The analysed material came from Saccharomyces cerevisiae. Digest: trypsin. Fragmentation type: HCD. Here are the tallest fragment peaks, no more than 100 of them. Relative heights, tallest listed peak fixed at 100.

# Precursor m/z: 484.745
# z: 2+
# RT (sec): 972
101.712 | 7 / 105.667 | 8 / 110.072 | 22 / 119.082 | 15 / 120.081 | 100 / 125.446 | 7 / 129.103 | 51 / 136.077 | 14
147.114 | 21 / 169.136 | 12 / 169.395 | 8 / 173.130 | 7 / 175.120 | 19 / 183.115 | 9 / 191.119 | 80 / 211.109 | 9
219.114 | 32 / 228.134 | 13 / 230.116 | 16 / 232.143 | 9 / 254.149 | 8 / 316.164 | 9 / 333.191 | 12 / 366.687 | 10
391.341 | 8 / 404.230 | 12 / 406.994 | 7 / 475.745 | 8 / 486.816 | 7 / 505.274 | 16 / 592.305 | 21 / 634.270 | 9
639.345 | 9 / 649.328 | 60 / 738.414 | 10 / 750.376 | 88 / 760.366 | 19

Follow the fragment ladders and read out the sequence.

The neutral mass is 967.475 Da for the 2+ precursor at m/z 484.745.

For the y series, read from the C-terminus and start from water plus a proton (19.018):
y1 175.120: +156.102 = R
y2 232.143: +57.023 = G
y3 333.191: +101.048 = T
y4 404.230: +71.039 = A
y5 505.274: +101.044 = T
y6 592.305: +87.031 = S
y7 649.328: +57.023 = G
y8 750.376: +101.048 = T
Gap from the last y ion to MH+: 218.11 = a gap consistent with A + F

From these steps alone: [gap 218.11]TGSTATGR.

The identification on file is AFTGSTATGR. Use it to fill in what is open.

The gap of 218.11 is AF, calculated 218.106.
Calculated mass 967.472 Da; observed 967.475 Da.

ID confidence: 0.99
Ions assigned: 120.081 [immonium F]; 750.376 [y8]; 191.119 [a2]; 649.328 [y7]; 219.114 [b2]; 592.305 [y6]; 175.120 [y1]; 230.116 [ATG internal]; 505.274 [y5]; 404.230 [y4]; 333.191 [y3]; 366.687 [y8-18^2+]; 316.164 [y3-17]; 232.143 [y2]; 475.745 [parent-18^2+]